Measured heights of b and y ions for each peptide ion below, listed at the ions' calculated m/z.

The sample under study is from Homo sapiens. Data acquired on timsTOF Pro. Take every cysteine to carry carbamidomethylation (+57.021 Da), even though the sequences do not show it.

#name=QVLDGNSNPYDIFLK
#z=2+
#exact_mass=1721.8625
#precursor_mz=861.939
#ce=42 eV
228.134; I=0.545 = b(2)+ | 260.197; I=0.350 = y(2)+ | 341.218; I=0.295 = b(3)+ | 407.265; I=1.000 = y(3)+
456.245; I=0.445 = b(4)+ | 513.267; I=0.290 = b(5)+ | 520.349; I=0.500 = y(4)+ | 627.310; I=0.490 = b(6)+
635.376; I=0.235 = y(5)+ | 714.342; I=0.385 = b(7)+ | 798.440; I=0.310 = y(6)+ | 828.385; I=0.270 = b(8)+
895.492; I=0.765 = y(7)+ | 1009.535; I=0.330 = y(8)+ | 1096.567; I=0.225 = y(9)+ | 1203.528; I=0.170 = b(11)+
1210.610; I=0.130 = y(10)+ | 1267.632; I=0.265 = y(11)+ | 1316.612; I=0.105 = b(12)+ | 1382.659; I=0.225 = y(12)+
1495.743; I=0.315 = y(13)+ | 1576.764; I=0.265 = b(14)+
//

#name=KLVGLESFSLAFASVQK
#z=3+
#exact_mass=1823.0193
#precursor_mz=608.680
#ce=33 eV
275.171; I=0.413 = y(2)+ | 341.255; I=0.834 = b(3)+ | 461.272; I=0.645 = y(4)+ | 481.271; I=0.091 = b(9)++
511.360; I=0.248 = b(5)+ | 532.309; I=0.421 = y(5)+ | 640.403; I=0.438 = b(6)+ | 679.377; I=0.198 = y(6)+
727.435; I=0.496 = b(7)+ | 750.414; I=0.438 = y(7)+ | 839.464; I=0.372 = b(16)++ | 874.503; I=0.785 = b(8)+
950.531; I=0.207 = y(9)+ | 961.535; I=1.000 = b(9)+ | 1145.656; I=0.331 = b(11)+
//

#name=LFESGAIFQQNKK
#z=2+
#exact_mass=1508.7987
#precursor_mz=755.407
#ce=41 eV
261.160; I=0.121 = b(2)+ | 389.251; I=1.000 = y(3)+ | 390.202; I=0.571 = b(3)+ | 477.234; I=0.637 = b(4)+
517.309; I=1.000 = y(4)+ | 605.293; I=0.813 = b(6)+ | 645.368; I=0.165 = y(5)+ | 718.377; I=0.396 = b(7)+
792.436; I=0.901 = y(6)+ | 905.520; I=0.297 = y(7)+ | 976.557; I=0.461 = y(8)+ | 1033.579; I=0.769 = y(9)+
1120.611; I=0.527 = y(10)+ | 1249.654; I=0.593 = y(11)+ | 1396.722; I=0.110 = y(12)+
//

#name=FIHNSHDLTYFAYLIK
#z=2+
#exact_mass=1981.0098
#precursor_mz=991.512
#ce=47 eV
260.197; I=1.000 = y(2)+ | 398.219; I=0.452 = b(3)+ | 512.262; I=1.000 = b(4)+ | 536.344; I=0.581 = y(4)+
599.294; I=0.984 = b(5)+ | 736.353; I=0.516 = b(6)+ | 754.450; I=0.161 = y(6)+ | 851.379; I=0.161 = b(7)+
964.464; I=0.855 = b(8)+ | 1018.561; I=0.613 = y(8)+ | 1065.511; I=0.742 = b(9)+ | 1131.645; I=0.758 = y(9)+
1228.575; I=0.629 = b(10)+ | 1375.643; I=0.645 = b(11)+ | 1446.680; I=0.677 = b(12)+ | 1470.763; I=0.484 = y(12)+
//

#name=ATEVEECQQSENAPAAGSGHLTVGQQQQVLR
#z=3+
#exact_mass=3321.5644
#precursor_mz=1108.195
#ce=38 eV
387.271; I=0.392 = y(3)+ | 659.288; I=0.278 = b(6)+ | 703.897; I=0.619 = y(12)++ | 732.408; I=0.412 = y(13)++
804.434; I=0.587 = y(15)++ | 923.998; I=0.516 = y(18)++ | 947.378; I=0.134 = b(8)+ | 1016.538; I=0.546 = y(20)++
1055.596; I=0.680 = y(9)+ | 1081.059; I=0.381 = y(21)++ | 1124.575; I=0.217 = y(22)++ | 1134.495; I=0.752 = b(22)++
1188.604; I=0.639 = y(23)++ | 1252.634; I=0.536 = y(24)++ | 1291.511; I=0.402 = b(11)+ | 1332.649; I=1.000 = y(25)++
1575.747; I=0.340 = y(29)++
//

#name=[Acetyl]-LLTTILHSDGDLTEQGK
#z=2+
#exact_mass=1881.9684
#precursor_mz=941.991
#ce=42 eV
269.186; I=1.000 = b(2)+ | 332.193; I=0.615 = y(3)+ | 370.234; I=0.385 = b(3)+ | 461.235; I=0.527 = y(4)+
471.281; I=0.736 = b(4)+ | 562.283; I=0.561 = y(5)+ | 584.365; I=0.945 = b(5)+ | 675.367; I=0.791 = y(6)+
697.449; I=0.780 = b(6)+ | 834.508; I=0.934 = b(7)+ | 847.416; I=0.396 = y(8)+ | 921.540; I=0.527 = b(8)+
962.443; I=0.583 = y(9)+ | 1036.567; I=0.583 = b(9)+ | 1049.475; I=0.978 = y(10)+ | 1186.533; I=0.692 = y(11)+
1208.616; I=0.417 = b(11)+ | 1299.618; I=0.110 = y(12)+ | 1412.702; I=0.242 = y(13)+ | 1513.749; I=0.110 = y(14)+
1551.790; I=0.561 = b(14)+
//

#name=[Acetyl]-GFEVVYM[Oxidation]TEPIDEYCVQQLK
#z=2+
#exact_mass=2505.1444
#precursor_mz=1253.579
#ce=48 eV
247.108; I=0.650 = b(2)+ | 260.197; I=0.961 = y(2)+ | 376.150; I=0.466 = b(3)+ | 388.255; I=0.583 = y(3)+
475.219; I=0.971 = b(4)+ | 516.314; I=0.592 = y(4)+ | 574.287; I=0.952 = b(5)+ | 615.382; I=0.320 = y(5)+
737.350; I=1.000 = b(6)+ | 775.413; I=0.495 = y(6)+ | 884.386; I=0.631 = b(7)+ | 938.476; I=0.097 = y(7)+
985.434; I=0.281 = b(8)+ | 1067.519; I=0.553 = y(8)+ | 1114.476; I=0.563 = b(9)+ | 1182.546; I=0.262 = y(9)+
1211.529; I=0.243 = b(10)+ | 1392.683; I=0.117 = y(11)+ | 1622.773; I=0.612 = y(13)+
//

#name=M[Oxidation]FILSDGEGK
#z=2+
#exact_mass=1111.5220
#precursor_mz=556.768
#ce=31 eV
204.134; I=0.764 = y(2)+ | 295.111; I=0.541 = b(2)+ | 333.177; I=0.723 = y(3)+ | 390.198; I=0.392 = y(4)+
408.195; I=0.648 = b(3)+ | 505.225; I=0.872 = y(5)+ | 592.257; I=0.648 = y(6)+ | 705.341; I=1.000 = y(7)+
723.338; I=0.236 = b(6)+ | 780.360; I=0.243 = b(7)+ | 818.425; I=0.318 = y(8)+ | 965.494; I=0.088 = y(9)+
//

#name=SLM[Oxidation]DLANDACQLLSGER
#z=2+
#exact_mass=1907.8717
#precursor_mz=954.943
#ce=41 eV
348.159; I=0.611 = b(3)+ | 361.183; I=0.456 = y(3)+ | 448.215; I=0.683 = y(4)+ | 463.186; I=0.411 = b(4)+
561.299; I=0.939 = y(5)+ | 576.270; I=1.000 = b(5)+ | 647.307; I=0.289 = b(6)+ | 674.383; I=0.322 = y(6)+
761.350; I=0.144 = b(7)+ | 802.442; I=0.322 = y(7)+ | 876.377; I=0.211 = b(8)+ | 947.414; I=0.128 = b(9)+
962.472; I=0.072 = y(8)+ | 1033.510; I=0.456 = y(9)+ | 1107.445; I=0.111 = b(10)+ | 1148.536; I=0.217 = y(10)+
1235.503; I=0.133 = b(11)+ | 1262.579; I=0.267 = y(11)+ | 1333.616; I=0.122 = y(12)+ | 1461.671; I=0.056 = b(13)+
1561.728; I=0.133 = y(14)+
//

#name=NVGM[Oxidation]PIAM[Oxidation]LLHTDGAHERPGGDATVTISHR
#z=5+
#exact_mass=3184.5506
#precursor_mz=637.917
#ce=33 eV
214.119; I=0.349 = b(2)+ | 271.140; I=0.425 = b(3)+ | 307.174; I=0.505 = y(5)++ | 312.178; I=0.344 = y(2)+
356.709; I=0.306 = y(6)++ | 399.210; I=0.344 = y(3)+ | 407.233; I=0.414 = y(7)++ | 418.175; I=0.430 = b(4)+
512.294; I=0.495 = y(4)+ | 605.310; I=0.387 = b(11)++ | 605.812; I=0.462 = y(12)++ | 613.342; I=1.000 = y(5)+
628.312; I=0.430 = b(6)+ | 683.863; I=0.441 = y(13)++ | 712.410; I=0.220 = y(6)+ | 748.384; I=0.462 = y(14)++
777.376; I=0.145 = b(15)++ | 816.914; I=0.344 = y(15)++ | 845.906; I=0.134 = b(16)++ | 846.385; I=0.296 = b(8)+
852.432; I=0.365 = y(16)++ | 880.943; I=0.065 = y(17)++ | 884.495; I=0.059 = y(8)+ | 938.456; I=0.231 = y(18)++
959.469; I=0.237 = b(9)+ | 988.477; I=0.280 = b(18)++ | 988.980; I=0.382 = y(19)++ | 1057.510; I=0.516 = y(20)++
1114.052; I=0.290 = y(21)++ | 1170.594; I=0.247 = y(22)++ | 1210.617; I=0.194 = y(12)+
//

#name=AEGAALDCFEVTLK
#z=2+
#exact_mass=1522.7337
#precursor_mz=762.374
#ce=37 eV
258.108; I=0.711 = b(3)+ | 329.146; I=0.733 = b(4)+ | 361.245; I=0.822 = y(3)+ | 400.183; I=0.689 = b(5)+
460.313; I=0.544 = y(4)+ | 513.267; I=0.622 = b(6)+ | 589.356; I=0.389 = y(5)+ | 628.294; I=0.622 = b(7)+
736.424; I=0.122 = y(6)+ | 788.324; I=0.489 = b(8)+ | 896.455; I=0.900 = y(7)+ | 1011.482; I=1.000 = y(8)+
1124.566; I=0.678 = y(9)+ | 1195.603; I=0.411 = y(10)+ | 1266.640; I=0.322 = y(11)+ | 1323.661; I=0.567 = y(12)+
//

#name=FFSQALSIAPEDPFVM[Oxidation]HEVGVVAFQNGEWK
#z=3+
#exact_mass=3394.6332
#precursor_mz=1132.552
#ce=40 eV
295.144; I=0.952 = b(2)+ | 510.235; I=0.276 = b(4)+ | 581.272; I=0.895 = b(5)+ | 694.356; I=0.771 = b(6)+
761.358; I=0.248 = y(6)+ | 781.388; I=0.352 = b(7)+ | 894.472; I=0.505 = b(8)+ | 965.509; I=0.276 = b(9)+
979.463; I=0.409 = y(8)+ | 1045.512; I=0.810 = y(18)++ | 1062.562; I=0.438 = b(10)+ | 1078.532; I=0.619 = y(9)+
1081.517; I=0.686 = b(19)++ | 1159.562; I=0.524 = b(21)++ | 1167.547; I=0.524 = y(20)++ | 1216.073; I=0.771 = y(21)++
1244.615; I=0.324 = b(23)++ | 1251.592; I=0.924 = y(22)++ | 1308.134; I=0.428 = y(23)++ | 1351.650; I=1.000 = y(24)++
1408.192; I=0.952 = y(25)++ | 1443.710; I=0.695 = y(26)++
//